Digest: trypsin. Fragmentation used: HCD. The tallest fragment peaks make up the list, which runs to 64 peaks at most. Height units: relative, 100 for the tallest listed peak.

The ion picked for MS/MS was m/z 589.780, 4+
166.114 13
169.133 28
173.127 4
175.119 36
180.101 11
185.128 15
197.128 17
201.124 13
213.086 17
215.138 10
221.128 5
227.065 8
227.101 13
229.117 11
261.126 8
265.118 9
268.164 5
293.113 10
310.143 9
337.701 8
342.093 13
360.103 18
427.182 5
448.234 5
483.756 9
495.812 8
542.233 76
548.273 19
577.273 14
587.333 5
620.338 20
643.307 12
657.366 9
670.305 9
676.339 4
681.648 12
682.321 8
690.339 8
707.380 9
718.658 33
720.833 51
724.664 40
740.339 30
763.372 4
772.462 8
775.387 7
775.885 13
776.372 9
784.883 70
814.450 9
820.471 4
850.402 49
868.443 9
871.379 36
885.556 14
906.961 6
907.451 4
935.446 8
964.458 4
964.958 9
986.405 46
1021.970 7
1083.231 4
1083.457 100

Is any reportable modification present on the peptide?
None.

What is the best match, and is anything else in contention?
AIEDDLMKTEDEYETLERR
Estimated probability: 99%
Other candidates: none found

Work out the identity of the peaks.
  784.883 y12²⁺
  720.833 y11²⁺
  850.402 y13²⁺
  724.664 y17³⁺
  175.119 y1
  548.273 y8²⁺
  360.103 EDD internal
  185.128 b2
  166.114 y2²⁺
  342.093 EDD-H2O internal
  643.307 y15³⁺
  681.648 y16³⁺
  483.756 y7²⁺
  657.366 y5-NH3
  776.372 y12-NH3²⁺
  670.305 y10²⁺
  964.958 y15²⁺ M+1
  337.701 y5²⁺
  1021.970 y16²⁺
  964.458 y15²⁺

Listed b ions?
b2.

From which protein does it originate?
Filamin A-interacting protein 1-like (FILIP1L, Q4L180), residues 644 to 662.